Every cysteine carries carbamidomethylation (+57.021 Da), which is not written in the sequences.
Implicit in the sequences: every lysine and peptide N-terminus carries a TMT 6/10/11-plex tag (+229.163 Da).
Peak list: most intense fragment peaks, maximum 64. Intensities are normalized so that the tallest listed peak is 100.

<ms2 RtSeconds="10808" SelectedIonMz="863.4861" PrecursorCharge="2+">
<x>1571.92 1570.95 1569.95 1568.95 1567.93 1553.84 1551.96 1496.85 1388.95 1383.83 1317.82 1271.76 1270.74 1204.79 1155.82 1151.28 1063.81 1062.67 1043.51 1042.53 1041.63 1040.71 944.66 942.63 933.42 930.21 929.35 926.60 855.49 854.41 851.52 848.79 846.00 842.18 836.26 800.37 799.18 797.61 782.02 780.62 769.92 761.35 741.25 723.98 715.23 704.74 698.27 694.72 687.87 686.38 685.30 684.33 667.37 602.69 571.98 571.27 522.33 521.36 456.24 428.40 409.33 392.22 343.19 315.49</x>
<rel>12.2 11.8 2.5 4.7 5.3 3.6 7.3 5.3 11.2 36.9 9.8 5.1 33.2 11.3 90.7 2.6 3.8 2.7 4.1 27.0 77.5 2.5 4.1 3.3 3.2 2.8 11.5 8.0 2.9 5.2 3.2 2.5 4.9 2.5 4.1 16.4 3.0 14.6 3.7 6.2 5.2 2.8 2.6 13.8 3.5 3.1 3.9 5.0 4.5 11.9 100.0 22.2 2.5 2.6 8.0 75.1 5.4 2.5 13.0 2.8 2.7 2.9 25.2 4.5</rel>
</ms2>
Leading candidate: LLDILEDYLAYR [very high, 99%]
Molecular formula: C78[13C]4H129N16[15N]O23
Theoretical neutral mass: 1724.9552 Da
Source protein: ISWI chromatin-remodeling complex ATPase CHR17 (PAPYR_5612, A0ABQ8UHC0)
Measured neutral mass: 1724.958 Da
Residues whose order the peaks leave open: none
Peak identities:
343.19 → b1
409.33 → y3
428.40 → a2
456.24 → b2
522.33 → y4
571.27 → b3
684.33 → b4
685.30 → y5
686.38 → y5+i
797.61 → b5
800.37 → y6
926.60 → b6
929.35 → y7
930.21 → y7+i
1041.63 → b7
1155.82 → y9
1204.79 → b8
1270.74 → y10
1271.76 → y10+i
1317.82 → b9
1383.83 → y11
1388.95 → b10
1551.96 → b11

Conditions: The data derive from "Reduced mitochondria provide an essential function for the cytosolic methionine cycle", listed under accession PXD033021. Source organism: Paratrimastix pyriformis. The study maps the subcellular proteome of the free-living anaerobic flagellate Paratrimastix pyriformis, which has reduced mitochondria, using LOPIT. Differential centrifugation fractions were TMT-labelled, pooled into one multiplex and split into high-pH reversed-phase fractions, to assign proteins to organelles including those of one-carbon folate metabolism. The sample: material: cells; tmt channels: differential centrifugation subcellular fractions (LOPIT). Digestion protease: trypsin. Fragmentation was carried out by CID, with Orbitrap Fusion as the instrument. Fragment masses are of low resolution, good to about 0.5 m/z.